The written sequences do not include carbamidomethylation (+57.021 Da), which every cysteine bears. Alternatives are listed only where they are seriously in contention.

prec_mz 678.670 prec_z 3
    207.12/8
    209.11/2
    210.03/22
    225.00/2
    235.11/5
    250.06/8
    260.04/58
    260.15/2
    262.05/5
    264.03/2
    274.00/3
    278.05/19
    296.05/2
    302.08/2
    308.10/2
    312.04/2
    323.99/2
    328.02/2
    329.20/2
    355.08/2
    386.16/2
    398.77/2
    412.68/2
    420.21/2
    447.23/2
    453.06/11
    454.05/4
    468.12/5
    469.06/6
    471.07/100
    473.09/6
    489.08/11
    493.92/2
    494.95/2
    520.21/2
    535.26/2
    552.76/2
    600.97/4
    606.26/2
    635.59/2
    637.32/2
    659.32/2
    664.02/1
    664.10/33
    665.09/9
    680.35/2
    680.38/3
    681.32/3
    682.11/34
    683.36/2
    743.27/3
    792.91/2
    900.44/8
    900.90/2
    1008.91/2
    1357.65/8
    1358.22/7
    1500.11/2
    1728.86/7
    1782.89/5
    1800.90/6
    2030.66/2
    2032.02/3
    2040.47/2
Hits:
  SFAGSVSNERDLYSFLNK (0.60)
Precursor neutral mass: 2032.988 Da
Identified fragments: 792.91 is y13 2+, 1728.86 is y15, 900.44 is y16 2+, 235.11 is b2, 1782.89 is y16-NH3

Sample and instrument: Organism(s): Saccharomyces cerevisiae. The sample was digested using trypsin. The instrument in this experiment was impact II. Fragment m/z values are singly charged equivalents where a charge could be assigned, and as recorded otherwise.